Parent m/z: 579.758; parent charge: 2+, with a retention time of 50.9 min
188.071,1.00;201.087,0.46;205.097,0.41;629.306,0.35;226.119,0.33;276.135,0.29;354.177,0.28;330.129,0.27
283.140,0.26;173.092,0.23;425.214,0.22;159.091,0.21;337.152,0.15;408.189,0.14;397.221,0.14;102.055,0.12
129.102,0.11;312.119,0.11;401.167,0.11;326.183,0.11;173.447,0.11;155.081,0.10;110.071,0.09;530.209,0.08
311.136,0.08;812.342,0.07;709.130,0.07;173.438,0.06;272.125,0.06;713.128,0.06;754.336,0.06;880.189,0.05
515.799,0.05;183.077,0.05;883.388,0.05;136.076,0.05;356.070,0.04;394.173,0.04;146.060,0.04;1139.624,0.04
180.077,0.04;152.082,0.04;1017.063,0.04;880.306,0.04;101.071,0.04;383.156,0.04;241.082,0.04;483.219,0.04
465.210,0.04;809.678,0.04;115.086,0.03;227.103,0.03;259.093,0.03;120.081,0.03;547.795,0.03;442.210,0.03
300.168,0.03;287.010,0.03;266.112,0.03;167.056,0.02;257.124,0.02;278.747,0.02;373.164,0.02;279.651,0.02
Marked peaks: 205.10: y_1 +W; 276.14: y_2 +A; 629.31: y_6; 201.09: b_2 +AE; 330.13: b_3 +E; 401.17: b_4 +A; 530.21: b_5 +E; 812.34: b_8 +PQG; 883.39: b_9 +A; 183.08: b_2-H2O; 312.12: b_3-H2O; 383.16: b_4-H2O; 173.09: a_2; 257.12: int(QGA); 283.14: int(PQG); 354.18: int(PQGA); 425.21: int(PQGAA); 101.07: immonium Q; 102.06: immonium E; 159.09: immonium W
Proposed peptide: AEEAEPQGAAW
Reliability: 99%
Modified residues: none
Elemental formula: C50H71N13O19
Monoisotopic mass: 1157.4989 Da
Matched intensity: 50%
Backbone bonds with an ion: 7 of 10
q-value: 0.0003
From protein: Biogenesis of lysosome-related organelles complex 1 subunit 4 (BLOC1S4, Q9NUP1)

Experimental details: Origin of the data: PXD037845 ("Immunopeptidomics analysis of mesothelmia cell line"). The material is from Homo sapiens. Which protease was used? None; the peptides were measured undigested. MS used: Orbitrap Fusion.